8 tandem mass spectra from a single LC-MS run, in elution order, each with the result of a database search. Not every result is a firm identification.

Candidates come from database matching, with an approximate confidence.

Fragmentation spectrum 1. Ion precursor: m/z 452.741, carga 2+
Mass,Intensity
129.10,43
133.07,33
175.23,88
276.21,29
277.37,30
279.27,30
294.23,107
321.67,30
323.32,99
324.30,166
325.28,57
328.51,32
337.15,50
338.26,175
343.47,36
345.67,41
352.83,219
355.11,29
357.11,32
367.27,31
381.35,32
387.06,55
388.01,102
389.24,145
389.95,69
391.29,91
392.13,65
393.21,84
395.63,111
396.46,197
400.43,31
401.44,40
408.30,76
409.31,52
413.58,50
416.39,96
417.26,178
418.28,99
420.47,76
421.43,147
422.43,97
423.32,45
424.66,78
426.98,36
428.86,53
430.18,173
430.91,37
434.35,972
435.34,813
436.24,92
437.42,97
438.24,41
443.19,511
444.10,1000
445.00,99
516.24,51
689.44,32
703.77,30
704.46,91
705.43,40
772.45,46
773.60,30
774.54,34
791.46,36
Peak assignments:
y1	133.07
y6²⁺	352.83
y3	389.24
y7²⁺	396.46
precursor-H2O²⁺	444.10
b5	516.24
y6	704.46
y6 M+1	705.43
b7	772.45
b7 M+1	773.60
y7	791.46
Call: ISAEDKKN
Match probability: 40%
Not ruled out: anything else (60%)

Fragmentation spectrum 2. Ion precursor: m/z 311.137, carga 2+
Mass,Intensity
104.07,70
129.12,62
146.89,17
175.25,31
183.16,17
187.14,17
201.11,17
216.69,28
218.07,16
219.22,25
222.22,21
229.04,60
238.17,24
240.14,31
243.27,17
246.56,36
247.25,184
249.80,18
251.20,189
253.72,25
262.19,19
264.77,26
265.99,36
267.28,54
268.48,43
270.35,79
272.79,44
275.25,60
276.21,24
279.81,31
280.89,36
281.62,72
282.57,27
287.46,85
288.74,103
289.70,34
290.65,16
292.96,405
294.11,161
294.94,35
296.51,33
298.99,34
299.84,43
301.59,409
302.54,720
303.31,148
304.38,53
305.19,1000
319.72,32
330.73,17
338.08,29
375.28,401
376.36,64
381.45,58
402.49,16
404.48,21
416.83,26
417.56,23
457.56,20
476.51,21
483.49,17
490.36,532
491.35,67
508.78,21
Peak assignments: -
Call: no peptide assigned

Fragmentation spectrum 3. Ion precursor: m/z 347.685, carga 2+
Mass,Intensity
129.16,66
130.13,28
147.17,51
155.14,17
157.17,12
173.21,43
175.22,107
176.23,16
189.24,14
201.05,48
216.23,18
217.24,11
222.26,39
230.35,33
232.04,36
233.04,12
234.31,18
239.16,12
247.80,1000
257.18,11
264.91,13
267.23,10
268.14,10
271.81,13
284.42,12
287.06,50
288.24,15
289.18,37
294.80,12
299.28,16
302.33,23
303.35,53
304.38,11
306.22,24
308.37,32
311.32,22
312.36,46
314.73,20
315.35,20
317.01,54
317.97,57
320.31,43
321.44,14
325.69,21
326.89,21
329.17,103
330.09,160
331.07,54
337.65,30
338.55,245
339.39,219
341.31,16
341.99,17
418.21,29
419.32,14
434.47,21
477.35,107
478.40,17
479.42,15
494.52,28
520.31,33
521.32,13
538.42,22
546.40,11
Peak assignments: -
Call: no peptide assigned

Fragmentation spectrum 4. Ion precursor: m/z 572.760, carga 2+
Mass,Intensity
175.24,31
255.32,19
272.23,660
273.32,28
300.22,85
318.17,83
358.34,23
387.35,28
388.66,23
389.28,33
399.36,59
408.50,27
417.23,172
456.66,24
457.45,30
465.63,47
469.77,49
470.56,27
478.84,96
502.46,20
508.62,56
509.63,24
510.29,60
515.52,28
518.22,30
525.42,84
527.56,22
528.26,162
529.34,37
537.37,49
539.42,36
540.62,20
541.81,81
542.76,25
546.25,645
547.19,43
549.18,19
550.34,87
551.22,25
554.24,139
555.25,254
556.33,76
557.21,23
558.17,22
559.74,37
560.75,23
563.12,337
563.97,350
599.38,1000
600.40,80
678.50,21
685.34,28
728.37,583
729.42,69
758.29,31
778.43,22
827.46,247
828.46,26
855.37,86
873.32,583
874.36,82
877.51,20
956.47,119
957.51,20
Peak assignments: -
Call: no confident match

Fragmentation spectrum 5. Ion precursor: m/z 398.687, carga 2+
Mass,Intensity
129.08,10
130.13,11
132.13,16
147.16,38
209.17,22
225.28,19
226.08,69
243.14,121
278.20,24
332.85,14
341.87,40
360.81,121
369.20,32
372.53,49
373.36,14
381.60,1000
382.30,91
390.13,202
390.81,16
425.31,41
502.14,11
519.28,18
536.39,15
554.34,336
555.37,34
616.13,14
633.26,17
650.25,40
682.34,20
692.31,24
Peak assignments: -
Call: not identified

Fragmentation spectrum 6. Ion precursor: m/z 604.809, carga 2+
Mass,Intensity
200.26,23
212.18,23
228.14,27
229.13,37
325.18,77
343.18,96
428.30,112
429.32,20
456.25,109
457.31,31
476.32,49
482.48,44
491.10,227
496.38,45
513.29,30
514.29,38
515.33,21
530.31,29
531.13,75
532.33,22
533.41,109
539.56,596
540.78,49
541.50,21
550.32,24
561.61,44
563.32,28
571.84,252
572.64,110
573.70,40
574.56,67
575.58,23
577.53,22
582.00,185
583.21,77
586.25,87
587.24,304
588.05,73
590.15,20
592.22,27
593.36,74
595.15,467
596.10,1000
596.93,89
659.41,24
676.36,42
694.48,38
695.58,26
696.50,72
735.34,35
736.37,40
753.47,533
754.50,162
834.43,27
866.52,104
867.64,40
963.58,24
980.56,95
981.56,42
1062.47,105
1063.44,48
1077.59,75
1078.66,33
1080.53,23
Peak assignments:
b2	229.13
b3-H2O	325.18
b3	343.18
a4	428.30
b4	456.25
b4 M+1	457.31
y4	476.32
y9²⁺	491.10
b5	513.29
y5	533.41
y10²⁺	539.56
precursor-H2O²⁺	596.10
b6-NH3	659.41
b6	676.36
y6	696.50
y7-H2O	735.34
y7-NH3	736.37
y7	753.47
y7 M+1	754.50
y8	866.52
y8 M+1	867.64
y9-NH3	963.58
y9	980.56
y9 M+1	981.56
b10	1062.47
b10 M+1	1063.44
y10	1077.59
y10 M+1	1078.66
Call: MPNIGYGSNKK
Match probability: 99%
Mods: none | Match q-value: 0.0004

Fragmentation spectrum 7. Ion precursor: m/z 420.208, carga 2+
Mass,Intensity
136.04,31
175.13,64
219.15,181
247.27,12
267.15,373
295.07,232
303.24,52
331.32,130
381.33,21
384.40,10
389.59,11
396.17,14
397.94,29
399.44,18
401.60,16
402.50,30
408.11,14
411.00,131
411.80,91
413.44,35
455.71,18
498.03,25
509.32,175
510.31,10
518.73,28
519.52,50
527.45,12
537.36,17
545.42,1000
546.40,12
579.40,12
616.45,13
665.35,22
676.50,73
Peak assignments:
y1	175.13
a2	267.15
b2	295.07
y3	303.24
precursor-H2O²⁺	411.00
a4	509.32
y5	545.42
y5 M+1	546.40
b6	665.35
Call: M(+15.99)FLEGAR
Match probability: 55%
Not ruled out: anything else (45%)

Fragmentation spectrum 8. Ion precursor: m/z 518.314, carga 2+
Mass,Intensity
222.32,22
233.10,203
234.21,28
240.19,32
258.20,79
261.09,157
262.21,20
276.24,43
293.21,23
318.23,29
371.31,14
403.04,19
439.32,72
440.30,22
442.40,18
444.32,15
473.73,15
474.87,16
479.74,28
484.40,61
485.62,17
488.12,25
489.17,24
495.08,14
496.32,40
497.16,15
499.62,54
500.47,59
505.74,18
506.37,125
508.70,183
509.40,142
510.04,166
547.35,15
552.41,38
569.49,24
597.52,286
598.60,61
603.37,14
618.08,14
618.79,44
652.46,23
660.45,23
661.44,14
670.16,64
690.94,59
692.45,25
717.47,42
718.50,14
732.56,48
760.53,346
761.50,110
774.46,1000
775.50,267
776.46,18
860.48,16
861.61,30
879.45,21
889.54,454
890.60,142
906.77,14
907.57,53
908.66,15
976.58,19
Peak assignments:
y2-H2O	258.20
y2	276.24
y3	439.32
b4	484.40
precursor-H2O²⁺	509.40
y4	552.41
a5	569.49
b5	597.52
b5 M+1	598.60
a6	732.56
b6	760.53
b6 M+1	761.50
b7	889.54
b7 M+1	890.60
Call: RLTILYEK
Match probability: 85%
Not ruled out: anything else (15%)
Mods: none | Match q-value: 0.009 | Taxon: Magallana gigas

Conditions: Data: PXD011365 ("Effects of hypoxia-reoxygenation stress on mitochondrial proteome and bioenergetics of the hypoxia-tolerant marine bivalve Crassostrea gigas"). The sample originates from Magallana gigas. The sample: material: gill mitochondria. The sample was digested using trypsin. Fragmentation method: CID. Fragment masses are of low resolution, good to about 0.5 m/z.